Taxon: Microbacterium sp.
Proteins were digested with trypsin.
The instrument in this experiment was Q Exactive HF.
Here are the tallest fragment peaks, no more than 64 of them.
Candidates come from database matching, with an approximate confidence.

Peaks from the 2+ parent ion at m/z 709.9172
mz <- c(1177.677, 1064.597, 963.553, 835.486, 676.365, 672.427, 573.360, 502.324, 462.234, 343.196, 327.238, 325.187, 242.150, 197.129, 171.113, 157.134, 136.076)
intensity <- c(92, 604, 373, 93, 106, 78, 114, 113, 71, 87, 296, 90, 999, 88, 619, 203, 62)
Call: LGAITGAYVALIEK
Certainty: 99%
PTMs: none | Precursor mass error: +1.3 ppm | Explained intensity: 79% | Measured neutral mass: 1417.820 Da | Stretches of unproven order: L1-G2, G6-A7, L11-K14
Peaks accounted for: 136.076 [Imm-Y], 171.113 [b2], 242.150 [b3], 343.196 [int GAIT], 502.324 [y4], 573.360 [y5], 672.427 [y6], 835.486 [y7], 963.553 [y9], 1064.597 [y10], 1177.677 [y11]